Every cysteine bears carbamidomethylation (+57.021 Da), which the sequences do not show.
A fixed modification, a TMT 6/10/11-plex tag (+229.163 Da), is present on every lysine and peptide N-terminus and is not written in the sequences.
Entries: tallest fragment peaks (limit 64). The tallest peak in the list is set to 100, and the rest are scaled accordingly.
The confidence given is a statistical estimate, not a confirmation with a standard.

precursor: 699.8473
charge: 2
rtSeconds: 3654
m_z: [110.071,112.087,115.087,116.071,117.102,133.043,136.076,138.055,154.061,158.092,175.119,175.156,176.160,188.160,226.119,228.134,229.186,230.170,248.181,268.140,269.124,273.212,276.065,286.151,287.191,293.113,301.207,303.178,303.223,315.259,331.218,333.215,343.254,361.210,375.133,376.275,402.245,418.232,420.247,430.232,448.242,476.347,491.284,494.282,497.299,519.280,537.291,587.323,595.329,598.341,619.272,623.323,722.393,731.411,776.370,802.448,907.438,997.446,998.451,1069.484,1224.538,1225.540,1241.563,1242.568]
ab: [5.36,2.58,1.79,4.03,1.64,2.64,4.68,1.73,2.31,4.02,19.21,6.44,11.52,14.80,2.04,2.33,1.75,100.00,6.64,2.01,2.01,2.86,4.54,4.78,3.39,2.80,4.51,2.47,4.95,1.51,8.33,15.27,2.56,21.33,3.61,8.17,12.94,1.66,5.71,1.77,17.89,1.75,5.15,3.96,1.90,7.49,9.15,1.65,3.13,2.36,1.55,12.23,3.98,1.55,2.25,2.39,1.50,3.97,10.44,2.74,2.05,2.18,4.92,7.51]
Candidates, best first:
1) TYEVCDVQR: almost certain
Theoretical neutral mass: 1397.6812 Da | Precursor error: -0.8 ppm | Explained intensity: 47% | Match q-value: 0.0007 | From protein: Ephrin type-B receptor 4 (EPHB4, P54760) | Taxon: Homo sapiens | Order not shown by the fragments: C5-D6
Ion assignments:
- 112.087: imm. R-NH3
- 133.043: imm. C(cam)
- 136.076: imm. Y
- 158.092: y_1-NH3
- 175.119: y_1
- 230.170: whole tag
- 286.151: y_2-NH3
- 303.178: y_2
- 303.223: a_1
- 331.218: b_1
- 375.133: int(VCD)
- 402.245: y_3
- 494.282: b_2
- 595.329: a_3
- 623.323: b_3
- 722.393: b_4
- 776.370: y_6
- 997.446: b_6

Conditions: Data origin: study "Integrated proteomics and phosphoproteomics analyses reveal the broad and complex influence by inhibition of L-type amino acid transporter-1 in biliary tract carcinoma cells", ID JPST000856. The sample comes from Homo sapiens. Sample details: strain: KKU-213; material: biliary tract cancer cells; extract: whole proteome. Peptides were produced with trypsin as the protease. Measurements were performed with Q Exactive as the instrument.